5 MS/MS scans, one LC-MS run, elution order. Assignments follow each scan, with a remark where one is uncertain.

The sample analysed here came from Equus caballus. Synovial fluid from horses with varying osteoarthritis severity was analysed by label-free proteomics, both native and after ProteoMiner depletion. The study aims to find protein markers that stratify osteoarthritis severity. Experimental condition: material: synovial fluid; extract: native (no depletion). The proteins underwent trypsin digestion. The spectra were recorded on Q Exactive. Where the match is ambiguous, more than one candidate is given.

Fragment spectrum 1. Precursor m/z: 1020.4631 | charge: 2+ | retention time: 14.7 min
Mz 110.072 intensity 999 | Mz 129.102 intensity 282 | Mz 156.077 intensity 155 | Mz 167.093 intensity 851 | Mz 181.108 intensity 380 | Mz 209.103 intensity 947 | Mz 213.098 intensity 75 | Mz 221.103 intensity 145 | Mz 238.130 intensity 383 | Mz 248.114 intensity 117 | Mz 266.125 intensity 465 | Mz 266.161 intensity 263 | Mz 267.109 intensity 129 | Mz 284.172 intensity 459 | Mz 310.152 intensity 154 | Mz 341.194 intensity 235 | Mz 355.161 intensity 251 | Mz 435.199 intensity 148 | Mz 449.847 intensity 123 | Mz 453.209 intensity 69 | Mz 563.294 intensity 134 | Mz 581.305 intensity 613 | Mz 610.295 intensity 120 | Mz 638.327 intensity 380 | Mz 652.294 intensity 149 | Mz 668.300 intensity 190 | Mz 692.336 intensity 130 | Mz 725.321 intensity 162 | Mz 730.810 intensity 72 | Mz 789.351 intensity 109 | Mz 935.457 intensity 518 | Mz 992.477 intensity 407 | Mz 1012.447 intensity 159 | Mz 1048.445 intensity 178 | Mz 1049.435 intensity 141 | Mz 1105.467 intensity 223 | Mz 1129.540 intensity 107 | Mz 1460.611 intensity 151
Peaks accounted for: y2 +HK at 284.172, y5 +PAE at 581.305, y8 +PQE at 935.457, y9 +H[+57.0215] at 1129.540, b2 +HA at 209.103, b3 +T at 310.152, b6 +KDD at 668.300, b9 +NEH[+57.0215] at 1105.467, y1-18 at 129.102, y2-18 at 266.161, y5-18 at 563.294, y6-18 at 692.336, a2 at 181.108, internal EH at 267.109, internal PQE at 355.161, internal PAEH at 435.199, internal PQEPAE at 652.294, H immonium at 110.072
Interpretation: HATKDDNEH[+57.0215]PQEPAEHK, unlikely, 15%; or HATK[+57.0215]DDNEHPQEPAEHK, unlikely, 10%; or another sequence or form, likely, 75%

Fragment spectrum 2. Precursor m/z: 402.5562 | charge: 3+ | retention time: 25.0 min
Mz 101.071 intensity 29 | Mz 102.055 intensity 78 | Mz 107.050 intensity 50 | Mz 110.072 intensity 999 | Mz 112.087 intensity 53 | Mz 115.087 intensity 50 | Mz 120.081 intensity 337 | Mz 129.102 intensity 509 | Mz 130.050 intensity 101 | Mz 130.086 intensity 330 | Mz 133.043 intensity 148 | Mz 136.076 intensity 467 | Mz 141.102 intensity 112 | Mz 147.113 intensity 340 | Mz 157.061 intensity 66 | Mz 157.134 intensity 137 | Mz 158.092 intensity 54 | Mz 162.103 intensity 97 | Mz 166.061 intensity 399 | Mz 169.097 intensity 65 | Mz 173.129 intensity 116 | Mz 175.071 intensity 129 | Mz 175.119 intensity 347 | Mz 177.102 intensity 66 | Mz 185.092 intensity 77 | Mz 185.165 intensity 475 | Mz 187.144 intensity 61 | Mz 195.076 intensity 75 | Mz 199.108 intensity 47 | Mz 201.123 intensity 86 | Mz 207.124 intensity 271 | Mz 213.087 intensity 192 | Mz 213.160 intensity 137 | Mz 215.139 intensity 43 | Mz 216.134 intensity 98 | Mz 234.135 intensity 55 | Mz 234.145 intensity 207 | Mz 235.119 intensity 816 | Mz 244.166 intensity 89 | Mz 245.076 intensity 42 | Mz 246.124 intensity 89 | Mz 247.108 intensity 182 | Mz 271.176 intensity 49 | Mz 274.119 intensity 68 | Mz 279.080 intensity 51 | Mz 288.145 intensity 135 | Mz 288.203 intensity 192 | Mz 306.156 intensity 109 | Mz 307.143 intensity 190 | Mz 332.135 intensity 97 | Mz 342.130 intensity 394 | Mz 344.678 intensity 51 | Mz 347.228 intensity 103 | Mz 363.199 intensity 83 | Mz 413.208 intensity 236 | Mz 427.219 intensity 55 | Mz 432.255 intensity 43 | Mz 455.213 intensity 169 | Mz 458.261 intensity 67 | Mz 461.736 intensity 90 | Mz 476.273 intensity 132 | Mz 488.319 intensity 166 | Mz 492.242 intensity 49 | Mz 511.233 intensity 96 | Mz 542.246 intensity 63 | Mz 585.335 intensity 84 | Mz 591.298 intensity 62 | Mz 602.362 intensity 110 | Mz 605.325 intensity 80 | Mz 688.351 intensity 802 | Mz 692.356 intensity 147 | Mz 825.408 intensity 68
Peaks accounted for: y1 +K at 147.113, y2 +S at 234.145, y3 +L at 347.228, y4 +E at 476.273, y5 +D at 591.298, y6 +P at 688.351, y6^2 at 344.678, y7 +H at 825.408, y7^2 at 413.208, y8^2 +P at 461.736, b2 +VL at 213.160, y1-18 at 129.102, y1-17 at 130.086, y2-18 at 216.134, y4-18 at 458.261, a2 at 185.165, internal APH at 306.156, internal PDE at 342.130, internal PDEL at 455.213, internal PDELS at 542.246, E immonium at 102.055, H immonium at 110.072
Interpretation: VLAPHPDELSK, confident, 99%
Mods: none; Error: +1.3 ppm; Explained intensity: 45%

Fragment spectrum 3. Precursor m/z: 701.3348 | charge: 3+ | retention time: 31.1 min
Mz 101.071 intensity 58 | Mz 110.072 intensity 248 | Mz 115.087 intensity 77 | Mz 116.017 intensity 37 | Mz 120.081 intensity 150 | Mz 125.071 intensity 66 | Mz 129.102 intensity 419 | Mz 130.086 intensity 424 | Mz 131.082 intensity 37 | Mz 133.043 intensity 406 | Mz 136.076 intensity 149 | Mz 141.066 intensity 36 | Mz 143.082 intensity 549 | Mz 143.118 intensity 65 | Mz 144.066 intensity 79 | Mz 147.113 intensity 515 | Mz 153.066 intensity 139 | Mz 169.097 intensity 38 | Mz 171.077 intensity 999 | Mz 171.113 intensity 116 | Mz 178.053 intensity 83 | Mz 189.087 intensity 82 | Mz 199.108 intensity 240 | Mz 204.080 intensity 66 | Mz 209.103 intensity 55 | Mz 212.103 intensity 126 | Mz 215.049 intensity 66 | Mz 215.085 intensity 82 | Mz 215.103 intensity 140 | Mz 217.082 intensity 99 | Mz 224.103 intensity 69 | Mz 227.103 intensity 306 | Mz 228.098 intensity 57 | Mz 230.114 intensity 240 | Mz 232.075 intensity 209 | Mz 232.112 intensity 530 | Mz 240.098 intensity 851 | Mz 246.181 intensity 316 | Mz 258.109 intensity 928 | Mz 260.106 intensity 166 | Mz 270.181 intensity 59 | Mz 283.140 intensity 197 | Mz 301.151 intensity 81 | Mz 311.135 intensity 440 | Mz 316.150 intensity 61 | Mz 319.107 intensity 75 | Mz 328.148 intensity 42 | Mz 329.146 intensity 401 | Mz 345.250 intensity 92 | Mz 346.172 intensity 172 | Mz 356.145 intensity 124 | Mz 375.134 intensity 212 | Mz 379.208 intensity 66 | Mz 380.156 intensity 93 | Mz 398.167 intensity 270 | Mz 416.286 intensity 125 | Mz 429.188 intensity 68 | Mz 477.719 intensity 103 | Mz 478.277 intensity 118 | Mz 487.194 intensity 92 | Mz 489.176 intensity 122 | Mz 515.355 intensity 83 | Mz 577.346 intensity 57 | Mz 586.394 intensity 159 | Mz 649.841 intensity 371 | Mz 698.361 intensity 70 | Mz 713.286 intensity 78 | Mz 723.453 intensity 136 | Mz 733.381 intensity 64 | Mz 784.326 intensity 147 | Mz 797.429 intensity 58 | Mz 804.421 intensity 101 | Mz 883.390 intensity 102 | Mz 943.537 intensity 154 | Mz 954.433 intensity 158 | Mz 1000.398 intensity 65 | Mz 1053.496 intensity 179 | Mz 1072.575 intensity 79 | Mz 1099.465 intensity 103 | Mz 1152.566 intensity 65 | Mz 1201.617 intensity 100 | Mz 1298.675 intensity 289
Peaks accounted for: y1 +K at 147.113, y2 +V at 246.181, y3 +V at 345.250, y4 +A at 416.286, y5 +V at 515.355, y6 +A at 586.394, y7 +H at 723.453, y9 +GY at 943.537, y10 +E at 1072.575, y11 +E at 1201.617, y12 +P at 1298.675, y12^2 at 649.841, b2 +[+26.0157]-SG at 171.077, b3 +S at 258.109, b4 +A at 329.146, b5 +C[+57.0215] at 489.176, y1-18 at 129.102, y1-17 at 130.086, b2-18 at 153.066, b3-18 at 240.098, b4-18 at 311.135, a2 at 143.082, a3 at 230.114, a4 at 301.151, internal AV-28 at 143.118, internal AV at 171.113, internal DT-28 at 189.087, internal TP at 199.108, internal AC[+57.0215]-28 at 204.080, internal HA at 209.103, internal VD at 215.103, internal DT at 217.082, internal PE at 227.103, internal AC[+57.0215] at 232.075, internal C[+57.0215]V-28 at 232.112, internal C[+57.0215]V at 260.106, internal VAV at 270.181, internal VDT at 316.150, internal SAC[+57.0215] at 319.107, internal TPE at 328.148, internal PEE at 356.145, internal C[+57.0215]VD at 375.134, internal HAVA at 379.208, internal GYHA at 429.188, internal EGYH at 487.194, internal PEEGYH at 713.286, H immonium at 110.072, C(cam) immonium at 133.043, Y immonium at 136.076
Interpretation: [+26.0157]-SGSAC[+57.0215]VDTPEEGYHAVAVVK, probable, 90%
Mods: an acetaldehyde adduct on the N-terminus and carbamidomethylation on C5; Error: +1.9 ppm; Explained intensity: 79%; From protein: Serotransferrin (TF, P27425); Protein's organism: Equus caballus

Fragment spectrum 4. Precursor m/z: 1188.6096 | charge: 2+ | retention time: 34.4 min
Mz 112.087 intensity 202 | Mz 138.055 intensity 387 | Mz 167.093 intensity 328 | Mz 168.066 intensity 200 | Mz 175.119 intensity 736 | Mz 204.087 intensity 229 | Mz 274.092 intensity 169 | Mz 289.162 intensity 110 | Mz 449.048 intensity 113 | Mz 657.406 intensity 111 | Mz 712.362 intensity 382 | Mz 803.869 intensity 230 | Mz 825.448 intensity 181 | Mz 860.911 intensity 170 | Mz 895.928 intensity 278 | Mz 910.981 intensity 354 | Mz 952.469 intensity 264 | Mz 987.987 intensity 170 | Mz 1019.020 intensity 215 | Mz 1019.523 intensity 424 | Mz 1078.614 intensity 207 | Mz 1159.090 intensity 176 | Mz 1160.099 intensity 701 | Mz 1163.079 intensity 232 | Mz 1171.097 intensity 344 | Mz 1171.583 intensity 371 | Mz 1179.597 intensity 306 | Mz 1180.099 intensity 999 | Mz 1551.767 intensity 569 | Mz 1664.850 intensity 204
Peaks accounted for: y1 +R at 175.119, y2 +N at 289.162, y6 at 657.406, y9 +NH[+57.0215]L at 1078.614, y13 at 1551.767, y14 +L at 1664.850, y15^2 +R at 910.981, y17^2 +SE at 1019.020, b6 at 712.362, b7 +L at 825.448, b13^2 at 803.869, b15^2 +LA at 895.928, b16^2 +L at 952.469, b17^2 +A at 987.987, p-18^2 at 1179.597, p-17^2 at 1180.099, R-17 immonium at 112.087, y17^2 iso1 at 1019.523
Interpretation: LPESERLPC[+57.0215]SENH[+57.0215]LALALNR, likely, 70%; or another sequence or form, unlikely, 30%

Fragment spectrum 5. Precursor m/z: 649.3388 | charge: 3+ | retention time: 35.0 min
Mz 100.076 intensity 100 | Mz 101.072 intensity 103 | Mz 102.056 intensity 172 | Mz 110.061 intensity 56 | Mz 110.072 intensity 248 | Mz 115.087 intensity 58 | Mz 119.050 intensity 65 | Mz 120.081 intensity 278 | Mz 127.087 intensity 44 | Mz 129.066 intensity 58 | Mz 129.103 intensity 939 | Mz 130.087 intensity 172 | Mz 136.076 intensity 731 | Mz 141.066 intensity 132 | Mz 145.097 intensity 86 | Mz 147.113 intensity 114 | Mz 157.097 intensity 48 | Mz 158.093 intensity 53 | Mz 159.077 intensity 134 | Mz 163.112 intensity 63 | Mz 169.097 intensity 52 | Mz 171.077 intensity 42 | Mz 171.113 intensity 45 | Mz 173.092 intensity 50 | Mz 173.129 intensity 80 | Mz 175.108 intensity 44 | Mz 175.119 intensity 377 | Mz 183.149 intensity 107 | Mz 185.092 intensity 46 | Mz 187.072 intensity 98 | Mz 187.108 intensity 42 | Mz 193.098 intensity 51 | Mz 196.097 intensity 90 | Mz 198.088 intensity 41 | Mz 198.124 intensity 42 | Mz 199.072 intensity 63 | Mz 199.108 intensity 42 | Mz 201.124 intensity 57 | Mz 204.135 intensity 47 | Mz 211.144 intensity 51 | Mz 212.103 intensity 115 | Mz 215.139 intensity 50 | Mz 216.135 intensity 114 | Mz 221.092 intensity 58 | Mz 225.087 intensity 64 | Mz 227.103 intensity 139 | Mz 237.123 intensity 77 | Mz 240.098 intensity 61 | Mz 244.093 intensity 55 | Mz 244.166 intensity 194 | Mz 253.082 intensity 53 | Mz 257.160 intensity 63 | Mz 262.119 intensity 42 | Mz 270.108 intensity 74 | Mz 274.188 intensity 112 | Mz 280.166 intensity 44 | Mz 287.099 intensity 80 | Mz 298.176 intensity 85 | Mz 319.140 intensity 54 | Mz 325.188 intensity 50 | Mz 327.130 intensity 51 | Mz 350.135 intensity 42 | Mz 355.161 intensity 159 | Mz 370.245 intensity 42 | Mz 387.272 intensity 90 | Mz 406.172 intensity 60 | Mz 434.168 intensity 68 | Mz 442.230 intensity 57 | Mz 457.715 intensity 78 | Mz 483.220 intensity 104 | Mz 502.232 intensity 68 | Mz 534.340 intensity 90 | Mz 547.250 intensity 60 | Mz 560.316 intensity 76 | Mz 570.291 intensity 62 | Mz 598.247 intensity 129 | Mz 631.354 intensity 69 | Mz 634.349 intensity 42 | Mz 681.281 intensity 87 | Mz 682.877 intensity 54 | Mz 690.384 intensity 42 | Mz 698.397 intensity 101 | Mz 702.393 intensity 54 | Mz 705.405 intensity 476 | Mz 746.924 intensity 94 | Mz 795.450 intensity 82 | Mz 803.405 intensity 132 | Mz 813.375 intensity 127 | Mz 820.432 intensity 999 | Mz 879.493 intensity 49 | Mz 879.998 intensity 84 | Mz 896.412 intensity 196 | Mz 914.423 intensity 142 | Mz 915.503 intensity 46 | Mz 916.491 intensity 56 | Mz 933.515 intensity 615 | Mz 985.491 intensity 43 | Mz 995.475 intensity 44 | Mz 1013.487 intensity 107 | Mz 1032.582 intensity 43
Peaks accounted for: y1 +R at 175.119, y2 +V at 274.188, y3 +I at 387.272, y4 +F at 534.340, y6 +GN at 705.405, y7 +N[+0.9840] at 820.432, y8 +L at 933.515, y9 +V at 1032.582, b2 +KS at 216.135, b3^2 +P at 157.097, b4 +E at 442.230, b5 +Q at 570.291, b7 +QD at 813.375, b8 +T at 914.423, b8^2 at 457.715, b9 +V at 1013.487, y1-17 at 158.093, y2-17 at 257.160, y3-17 at 370.245, y5-17 at 631.354, y7-17 at 803.405, y8-17 at 916.491, b2-18 at 198.124, b2-17 at 199.108, b8-18 at 896.412, b9-18 at 995.475, a9 at 985.491, internal N[+0.9840]GN at 287.099, internal GNF at 319.140, internal PEQ at 355.161, internal N[+0.9840]GNF at 434.168, internal PEQQ at 483.220, internal PEQQD at 598.247, Q immonium at 101.072, E immonium at 102.056, F immonium at 120.081
Interpretation: KSPEQQDTVLN[+0.9840]GNFIVR, confident, 99%
Mods: deamidation on N11; Error: +2.1 ppm; Explained intensity: 47%; From protein: Inter-alpha-trypsin inhibitor heavy chain 4 (ITIH4, A0A3Q2H3F6); Protein's organism: Equus caballus